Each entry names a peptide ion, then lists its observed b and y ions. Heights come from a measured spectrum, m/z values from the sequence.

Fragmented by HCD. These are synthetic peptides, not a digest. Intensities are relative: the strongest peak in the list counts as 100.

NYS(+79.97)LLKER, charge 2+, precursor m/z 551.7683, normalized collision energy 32
<pre>
175.1190|35 "y1"
273.1739|3 "y4^2"
278.1135|21 "b2"
304.1616|29 "y2"
329.7159|4 "y5^2"
413.2151|8 "y6^2"
432.2565|43 "y3"
445.1119|6 "b3"
545.3406|62 "y4"
658.4246|100 "y5"
825.4230|25 "y6"
</pre>

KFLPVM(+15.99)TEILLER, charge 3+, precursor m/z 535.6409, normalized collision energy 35
<pre>
175.1190|36 "y1"
243.6574|3 "b4^2"
265.6685|3 "y4^2"
276.1707|5 "b2"
304.1616|16 "y2"
366.7093|11 "b6^2"
389.2547|51 "b3"
417.2456|56 "y3"
486.3075|17 "b4"
530.3297|100 "y4"
585.3759|64 "b5"
608.8339|8 "y10^2"
643.4138|97 "y5"
732.4113|14 "b6"
772.4564|24 "y6"
833.4590|7 "b7"
873.5040|49 "y7"
962.5016|18 "b8"
1020.5394|3 "y8"
1075.5856|6 "b9"
</pre>

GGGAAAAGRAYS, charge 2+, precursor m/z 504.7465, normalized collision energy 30
<pre>
106.0499|3 "y1"
115.0502|3 "b2"
172.0717|29 "b3"
243.1088|39 "b4"
314.1459|37 "b5"
335.1750|3 "b9^2"
348.1772|2 "y7^2"
370.6935|2 "b10^2"
383.6957|2 "y8^2"
385.1830|21 "b6"
456.2201|5 "b7"
496.2514|6 "y4"
553.2729|50 "y5"
624.3100|86 "y6"
669.3427|4 "b9"
695.3471|100 "y7"
740.3798|12 "b10"
766.3842|72 "y8"
837.4213|3 "y9"
894.4428|2 "y10"
903.4431|3 "b11"
</pre>

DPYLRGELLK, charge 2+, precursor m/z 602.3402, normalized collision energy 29
<pre>
147.1128|13 "y1"
213.0870|1 "b2"
260.1969|5 "y2"
373.2809|3 "y3"
416.2034|2 "b7^2"
472.7455|3 "b8^2"
496.3004|2 "y8^2"
529.2875|1 "b9^2"
544.8268|100 "y9^2"
715.4461|1 "y6"
828.5302|2 "y7"
831.3995|4 "b7"
944.4836|9 "b8"
991.5935|2 "y8"
1057.5676|10 "b9"
</pre>

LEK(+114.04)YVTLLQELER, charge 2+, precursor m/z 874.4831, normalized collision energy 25
<pre>
175.1190|7 "y1"
243.1339|3 "b2"
304.1616|7 "y2"
417.2456|10 "y3"
485.2718|48 "b3"
546.2882|13 "y4"
648.3351|30 "b4"
674.3468|32 "y5"
747.4036|47 "b5"
753.4197|90 "y11^2"
787.4308|49 "y6"
817.9410|23 "y12^2"
848.4512|14 "b6"
900.5149|31 "y7"
961.5353|21 "b7"
1001.5626|100 "y8"
1074.6194|17 "b8"
1100.6310|72 "y9"
1202.6780|6 "b9"
1263.6943|75 "y10"
1331.7206|4 "b10"
1444.8046|4 "b11"
1505.8323|7 "y11"
1573.8472|3 "b12"
</pre>

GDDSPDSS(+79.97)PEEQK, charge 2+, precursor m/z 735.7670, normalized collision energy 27
<pre>
147.1128|8 "y1"
173.0557|9 "b2"
275.1714|13 "y2"
288.0826|23 "b3"
375.1147|45 "b4"
404.2140|7 "y3"
472.1674|4 "b5"
533.2566|2 "y4"
548.7134|100 "y9^2"
587.1943|5 "b6"
592.2294|30 "y10^2"
630.3093|34 "y5"
649.7429|6 "y11^2"
674.2264|3 "b7"
797.3077|13 "y6"
884.3397|18 "y7"
999.3666|15 "y8"
1096.4194|92 "y9"
1183.4514|7 "y10"
1298.4784|3 "y11"
1324.4213|3 "b12"
</pre>

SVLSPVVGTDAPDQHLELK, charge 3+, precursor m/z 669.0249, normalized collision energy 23
<pre>
187.1077|37 "b2"
260.1969|3 "y2"
300.1918|18 "b3"
387.2238|16 "b4"
490.2640|2 "y8^2"
525.7825|7 "y9^2"
662.3306|12 "y12^2"
682.4134|2 "b7"
711.8648|11 "y13^2"
761.3990|2 "y14^2"
767.4410|2 "y6"
809.9254|100 "y15^2"
853.4414|57 "y16^2"
909.9835|77 "y17^2"
955.5095|1 "b10"
979.5208|8 "y8"
1050.5579|4 "y9"
1165.5848|2 "y10"
1323.6539|5 "y12"
</pre>

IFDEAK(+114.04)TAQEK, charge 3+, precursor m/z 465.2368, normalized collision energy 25
<pre>
147.1128|9 "y1"
261.1598|18 "b2"
276.1554|11 "y2"
288.6530|2 "y5^2"
376.1867|6 "b3"
404.2140|9 "y3"
409.7220|11 "y6^2"
445.2405|21 "y7^2"
475.2511|27 "y4"
505.2293|3 "b4"
509.7618|9 "y8^2"
567.2753|48 "y9^2"
576.2988|76 "y5"
640.8095|100 "y10^2"
818.4366|16 "y6"
889.4738|15 "y7"
1018.5164|6 "y8"
1133.5433|4 "y9"
</pre>

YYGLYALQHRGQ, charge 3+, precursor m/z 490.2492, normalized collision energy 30
<pre>
147.0764|25 "y1"
204.0979|3 "y2"
327.1339|10 "b2"
360.1990|11 "y3"
369.7039|6 "y6^2"
384.1554|7 "b3"
405.2225|24 "y7^2"
486.7541|38 "y8^2"
497.2579|30 "y4"
543.2961|9 "y9^2"
571.8069|100 "y10^2"
625.3165|30 "y5"
653.3386|40 "y11^2"
738.4006|25 "y6"
809.4377|24 "y7"
972.4825|11 "b8"
</pre>

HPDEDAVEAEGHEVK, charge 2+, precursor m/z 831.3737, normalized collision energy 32
<pre>
147.1128|10 "y1"
235.1190|100 "b2"
569.3042|22 "y5"
644.2654|17 "b12^2"
708.7867|36 "b13^2"
758.3210|19 "b14^2"
762.8442|65 "y14^2"
764.3210|11 "b7"
769.3839|17 "y7"
997.4949|13 "y9"
1068.5320|21 "y10"
1183.5590|13 "y11"
1312.6016|14 "y12"
1427.6285|54 "y13"
1524.6813|19 "y14"
</pre>

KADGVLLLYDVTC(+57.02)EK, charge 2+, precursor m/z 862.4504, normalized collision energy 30
<pre>
147.1128|27 "y1"
200.1394|22 "b2"
276.1554|12 "y2"
315.1663|47 "b3"
436.1860|58 "y3"
471.2562|61 "b5"
537.2337|55 "y4"
584.3402|43 "b6"
636.3021|49 "y5"
697.4243|59 "b7"
751.3291|34 "y6"
810.5084|52 "b8"
914.3924|88 "y7"
973.5717|18 "b9"
1027.4764|100 "y8"
1088.5986|33 "b10"
1140.5605|87 "y9"
1187.6670|7 "b11"
1253.6447|94 "y10"
1352.7130|19 "y11"
1409.7345|27 "y12"
1524.7615|23 "y13"
1595.7986|8 "y14"
</pre>